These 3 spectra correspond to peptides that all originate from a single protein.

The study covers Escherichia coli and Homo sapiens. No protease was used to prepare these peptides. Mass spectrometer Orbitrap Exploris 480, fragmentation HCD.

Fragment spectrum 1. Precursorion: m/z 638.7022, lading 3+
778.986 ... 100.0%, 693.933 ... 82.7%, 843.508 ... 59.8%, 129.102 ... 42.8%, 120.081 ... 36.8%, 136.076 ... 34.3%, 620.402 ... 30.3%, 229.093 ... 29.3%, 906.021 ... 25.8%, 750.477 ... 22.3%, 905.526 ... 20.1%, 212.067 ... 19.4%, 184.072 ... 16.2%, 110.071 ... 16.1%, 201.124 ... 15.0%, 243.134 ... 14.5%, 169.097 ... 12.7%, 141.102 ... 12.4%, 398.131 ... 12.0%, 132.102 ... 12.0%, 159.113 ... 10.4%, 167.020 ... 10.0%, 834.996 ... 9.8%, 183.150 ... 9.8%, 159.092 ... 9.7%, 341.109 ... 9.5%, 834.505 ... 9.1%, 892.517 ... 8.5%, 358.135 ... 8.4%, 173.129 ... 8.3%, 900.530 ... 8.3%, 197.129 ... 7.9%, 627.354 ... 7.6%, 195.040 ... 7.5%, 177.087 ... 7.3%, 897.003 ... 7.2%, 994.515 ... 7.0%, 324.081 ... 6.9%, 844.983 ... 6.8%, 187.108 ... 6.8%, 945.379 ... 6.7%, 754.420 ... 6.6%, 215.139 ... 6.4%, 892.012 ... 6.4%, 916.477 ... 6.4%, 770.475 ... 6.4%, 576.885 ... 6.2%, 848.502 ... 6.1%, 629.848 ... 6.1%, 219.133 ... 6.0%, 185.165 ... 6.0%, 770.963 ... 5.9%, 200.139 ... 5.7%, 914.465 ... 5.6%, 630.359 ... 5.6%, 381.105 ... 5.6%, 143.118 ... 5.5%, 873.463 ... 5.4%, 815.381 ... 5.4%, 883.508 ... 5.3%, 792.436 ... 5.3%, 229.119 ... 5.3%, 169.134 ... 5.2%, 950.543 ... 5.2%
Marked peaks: 120.08 [F immonium], 132.10 [y1], 173.13 [int(SL-28)], 201.12 [int(SL)], 212.07 [b2-17], 229.09 [b2], 341.11 [b3-17], 358.14 [b3], 398.13 [b4-17], 576.89 [y10(2+)], 620.40 [y11(2+)], 693.93 [y12(2+)], 750.48 [y13(2+)], 770.48 [y14-17(2+)], 778.99 [y14(2+)], 834.51 [y15-18(2+)], 835.00 [y15-17(2+)], 843.51 [y15(2+)], 892.01 [b16(2+)], 892.52 [b16(2+) 13C], 900.53 [y16(2+)]
Interpretation: NNEGLFSLVARKLSRPL (confident, 99%)

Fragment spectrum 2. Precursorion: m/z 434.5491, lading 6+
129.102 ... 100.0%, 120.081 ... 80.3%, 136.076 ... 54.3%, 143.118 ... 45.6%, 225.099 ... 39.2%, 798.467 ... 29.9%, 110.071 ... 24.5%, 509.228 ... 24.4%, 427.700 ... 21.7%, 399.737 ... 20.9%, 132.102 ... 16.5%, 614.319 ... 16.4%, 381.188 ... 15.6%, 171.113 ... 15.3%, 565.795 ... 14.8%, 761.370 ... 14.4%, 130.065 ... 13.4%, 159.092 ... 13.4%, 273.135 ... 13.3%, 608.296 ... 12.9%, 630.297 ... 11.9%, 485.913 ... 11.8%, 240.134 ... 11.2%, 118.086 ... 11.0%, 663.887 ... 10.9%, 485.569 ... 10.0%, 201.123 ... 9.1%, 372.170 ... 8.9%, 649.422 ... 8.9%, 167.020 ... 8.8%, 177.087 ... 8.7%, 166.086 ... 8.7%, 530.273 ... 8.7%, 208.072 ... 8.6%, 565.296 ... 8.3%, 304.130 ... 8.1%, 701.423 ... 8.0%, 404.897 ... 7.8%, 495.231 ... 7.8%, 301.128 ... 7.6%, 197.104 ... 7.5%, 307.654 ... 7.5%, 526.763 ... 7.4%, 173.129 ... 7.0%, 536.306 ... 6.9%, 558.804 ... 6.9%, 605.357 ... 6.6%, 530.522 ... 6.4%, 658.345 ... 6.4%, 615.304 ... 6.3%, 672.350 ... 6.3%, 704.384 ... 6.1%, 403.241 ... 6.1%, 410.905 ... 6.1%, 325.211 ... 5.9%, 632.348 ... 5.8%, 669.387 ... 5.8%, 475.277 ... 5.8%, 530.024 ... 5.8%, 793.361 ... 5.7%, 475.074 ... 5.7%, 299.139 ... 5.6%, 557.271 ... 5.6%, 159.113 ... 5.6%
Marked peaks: 110.07 [H immonium], 120.08 [F immonium], 136.08 [Y immonium], 177.09 [y2], 197.10 [a2], 225.10 [b2], 299.14 [y6-17(2+)], 307.65 [y6(2+)], 372.17 [b3], 381.19 [y7(2+)], 427.70 [b7(2+)], 509.23 [b8(2+)], 526.76 [y9(2+)], 557.27 [y5], 608.30 [y10(2+)], 630.30 [b10(2+)], 672.35 [y11(2+)], 761.37 [y7]
Interpretation: SHFNPRDYLEKYYKFGSRHSA (confident, 99%)

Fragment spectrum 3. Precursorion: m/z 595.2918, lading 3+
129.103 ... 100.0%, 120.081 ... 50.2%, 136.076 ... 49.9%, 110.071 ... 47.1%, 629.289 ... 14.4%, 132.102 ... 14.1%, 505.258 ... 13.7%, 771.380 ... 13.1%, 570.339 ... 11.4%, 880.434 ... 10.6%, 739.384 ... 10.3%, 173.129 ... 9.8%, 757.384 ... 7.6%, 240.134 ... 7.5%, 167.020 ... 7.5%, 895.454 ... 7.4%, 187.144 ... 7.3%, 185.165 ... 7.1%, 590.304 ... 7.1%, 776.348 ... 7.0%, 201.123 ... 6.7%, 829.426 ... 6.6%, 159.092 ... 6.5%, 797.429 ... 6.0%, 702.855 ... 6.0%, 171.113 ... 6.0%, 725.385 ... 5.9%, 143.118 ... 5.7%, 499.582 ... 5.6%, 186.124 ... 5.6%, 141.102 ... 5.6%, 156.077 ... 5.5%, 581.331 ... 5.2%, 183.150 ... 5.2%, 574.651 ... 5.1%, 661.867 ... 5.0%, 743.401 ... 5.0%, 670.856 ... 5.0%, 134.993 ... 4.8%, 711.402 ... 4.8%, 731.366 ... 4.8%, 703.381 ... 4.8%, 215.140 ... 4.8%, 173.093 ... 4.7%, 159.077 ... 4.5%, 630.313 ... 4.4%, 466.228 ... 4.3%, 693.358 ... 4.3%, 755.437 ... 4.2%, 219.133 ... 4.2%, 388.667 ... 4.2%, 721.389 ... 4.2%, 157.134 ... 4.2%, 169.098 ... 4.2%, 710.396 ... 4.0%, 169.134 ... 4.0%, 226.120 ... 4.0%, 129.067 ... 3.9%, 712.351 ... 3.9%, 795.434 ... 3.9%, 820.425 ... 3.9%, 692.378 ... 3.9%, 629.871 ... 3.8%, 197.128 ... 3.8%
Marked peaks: 120.08 [F immonium], 132.10 [y1], 136.08 [Y immonium], 201.12 [y2-18], 219.13 [y2], 388.67 [b6(2+)], 466.23 [b4], 581.33 [y5], 629.29 [b5], 776.35 [y13-17(2+)], 820.43 [y7-18], 895.45 [y8]
Interpretation: KSSYYM(ox)IGEQKFSSL (confident, 99%)

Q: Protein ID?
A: Nicotinamide N-methyltransferase (NNMT, P40261, Homo sapiens).

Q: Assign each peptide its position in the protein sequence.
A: SHFNPRDYLEKYYKFGSRHSA (13-33), KSSYYMIGEQKFSSL (200-214), NNEGLFSLVARKLSRPL (248-264).

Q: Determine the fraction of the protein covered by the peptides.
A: Covered residues: 53/264 (20%).